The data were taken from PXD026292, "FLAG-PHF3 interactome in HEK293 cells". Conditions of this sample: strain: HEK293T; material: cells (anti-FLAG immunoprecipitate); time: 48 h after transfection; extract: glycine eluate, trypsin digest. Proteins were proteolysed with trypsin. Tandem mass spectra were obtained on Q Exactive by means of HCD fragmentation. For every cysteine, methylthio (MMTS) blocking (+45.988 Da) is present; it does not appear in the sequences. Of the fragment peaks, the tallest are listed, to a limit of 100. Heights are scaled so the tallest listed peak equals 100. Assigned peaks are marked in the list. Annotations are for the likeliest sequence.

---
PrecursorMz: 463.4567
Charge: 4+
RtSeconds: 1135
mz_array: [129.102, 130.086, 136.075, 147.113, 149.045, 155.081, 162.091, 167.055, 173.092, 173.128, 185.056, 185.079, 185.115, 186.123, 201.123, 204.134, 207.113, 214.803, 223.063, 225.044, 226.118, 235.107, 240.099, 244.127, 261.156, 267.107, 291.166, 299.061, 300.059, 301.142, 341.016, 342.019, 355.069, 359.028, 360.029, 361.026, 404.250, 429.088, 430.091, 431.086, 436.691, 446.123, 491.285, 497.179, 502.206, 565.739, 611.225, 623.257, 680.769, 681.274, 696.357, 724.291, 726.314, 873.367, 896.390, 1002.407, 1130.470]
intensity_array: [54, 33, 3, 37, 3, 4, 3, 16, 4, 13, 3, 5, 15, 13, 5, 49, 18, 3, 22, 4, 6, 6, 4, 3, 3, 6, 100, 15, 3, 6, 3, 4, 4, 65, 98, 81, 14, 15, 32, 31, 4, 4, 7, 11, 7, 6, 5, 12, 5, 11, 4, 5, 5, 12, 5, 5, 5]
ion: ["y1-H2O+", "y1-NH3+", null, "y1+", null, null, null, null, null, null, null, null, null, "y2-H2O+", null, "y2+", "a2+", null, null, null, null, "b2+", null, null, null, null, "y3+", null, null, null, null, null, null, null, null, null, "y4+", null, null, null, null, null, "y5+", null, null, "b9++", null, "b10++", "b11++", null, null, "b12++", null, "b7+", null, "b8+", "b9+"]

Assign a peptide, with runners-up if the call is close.
1. FSDKEEHEQN(deam)DSISGK | 95%

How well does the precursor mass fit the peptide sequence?
The error is +0.6 ppm relative to the theoretical m/z of 463.4564.